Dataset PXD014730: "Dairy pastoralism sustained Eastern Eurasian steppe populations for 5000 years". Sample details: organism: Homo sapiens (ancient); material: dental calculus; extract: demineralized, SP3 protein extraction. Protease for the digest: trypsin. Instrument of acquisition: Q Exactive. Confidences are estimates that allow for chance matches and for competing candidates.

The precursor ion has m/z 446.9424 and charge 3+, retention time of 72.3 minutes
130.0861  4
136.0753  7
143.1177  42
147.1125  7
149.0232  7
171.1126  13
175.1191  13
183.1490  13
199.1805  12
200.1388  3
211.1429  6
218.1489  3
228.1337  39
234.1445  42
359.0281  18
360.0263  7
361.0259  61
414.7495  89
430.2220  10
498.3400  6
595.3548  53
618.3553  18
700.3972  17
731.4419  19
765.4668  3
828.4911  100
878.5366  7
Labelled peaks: 130.0861 [y1-17] | 143.1177 [internal GI-28] | 147.1125 [y1] | 171.1126 [internal GI] | 183.1490 [internal LP-28] | 200.1388 [a3] | 211.1429 [internal LP] | 228.1337 [b3] | 234.1445 [y2] | 414.7495 [y7^2] | 595.3548 [internal PLIRN[+0.9840]] | 618.3553 [y5] | 731.4419 [y6] | 828.4911 [y7]
Ranking: {"GGILGLPLIRN[+0.9840]SK": "very strong"}
Modified residues: deamidation on N11
Share of listed intensity explained: 72%
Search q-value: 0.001
Neutral mass: 1337.805 Da
Residues whose order the peaks leave open: G1-I3, L4-L6, I9-N11